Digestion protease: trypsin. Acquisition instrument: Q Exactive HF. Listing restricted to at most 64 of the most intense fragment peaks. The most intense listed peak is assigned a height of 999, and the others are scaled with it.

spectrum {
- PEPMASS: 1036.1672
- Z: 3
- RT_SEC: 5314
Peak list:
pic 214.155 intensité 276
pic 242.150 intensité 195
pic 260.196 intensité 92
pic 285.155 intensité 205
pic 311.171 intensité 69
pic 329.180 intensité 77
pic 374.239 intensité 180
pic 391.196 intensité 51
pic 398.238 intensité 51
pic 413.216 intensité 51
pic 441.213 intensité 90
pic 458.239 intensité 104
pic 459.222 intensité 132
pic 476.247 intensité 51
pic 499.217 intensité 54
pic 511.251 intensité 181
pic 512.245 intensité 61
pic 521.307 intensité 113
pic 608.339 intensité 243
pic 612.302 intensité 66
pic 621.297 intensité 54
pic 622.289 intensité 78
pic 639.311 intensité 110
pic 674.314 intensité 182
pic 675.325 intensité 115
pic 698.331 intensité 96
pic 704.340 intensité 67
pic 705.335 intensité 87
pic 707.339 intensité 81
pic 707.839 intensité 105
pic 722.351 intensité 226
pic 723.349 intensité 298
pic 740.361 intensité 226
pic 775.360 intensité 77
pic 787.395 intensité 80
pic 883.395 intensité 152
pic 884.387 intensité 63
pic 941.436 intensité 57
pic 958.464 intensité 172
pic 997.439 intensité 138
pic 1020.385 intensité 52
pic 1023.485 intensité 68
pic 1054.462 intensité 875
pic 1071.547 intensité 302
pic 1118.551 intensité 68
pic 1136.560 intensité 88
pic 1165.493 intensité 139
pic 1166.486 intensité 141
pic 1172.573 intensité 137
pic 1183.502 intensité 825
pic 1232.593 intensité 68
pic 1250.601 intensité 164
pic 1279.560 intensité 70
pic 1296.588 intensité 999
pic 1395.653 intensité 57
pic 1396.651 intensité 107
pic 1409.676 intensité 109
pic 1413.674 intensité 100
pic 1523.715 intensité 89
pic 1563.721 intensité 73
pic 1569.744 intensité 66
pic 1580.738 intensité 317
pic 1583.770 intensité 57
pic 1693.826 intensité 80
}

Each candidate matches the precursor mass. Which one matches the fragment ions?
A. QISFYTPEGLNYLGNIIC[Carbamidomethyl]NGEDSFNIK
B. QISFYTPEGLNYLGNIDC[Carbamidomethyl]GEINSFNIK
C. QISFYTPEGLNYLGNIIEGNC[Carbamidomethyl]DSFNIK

C

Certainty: 99%
Peak annotations:
1296.588: y11+
1054.462: y9+
1183.502: y10+
1580.738: y14+
214.155: a2+
608.339: y5+
740.361: b6+
722.351: b6-H2O+
285.155: internal GLN
242.150: b2+
674.314: internal PEGLNY
511.251: internal ISFY
374.239: y3+
1250.601: b11+
883.395: y7+
1166.486: y10-NH3+
1165.493: y10-H2O+
997.439: y8+
459.222: b4-NH3+
521.307: y4+
639.311: b5+
1409.676: y12+
1396.651: b12-NH3+
458.239: b4-H2O+
1413.674: b12+
260.196: y2+
1523.715: y13+
1136.560: b10+
705.335: y12++
1693.826: y15+
622.289: b5-NH3+
329.180: b3+
1563.721: y14-NH3+
1279.560: y11-NH3+
311.171: b3-H2O+
1023.485: b9+
1118.551: b10-H2O+
1232.593: b11-H2O+
1395.653: b12-H2O+
1583.770: b14+
621.297: b5-H2O+
499.217: y8++
476.247: b4+
391.196: internal LNY
398.238: internal LGNI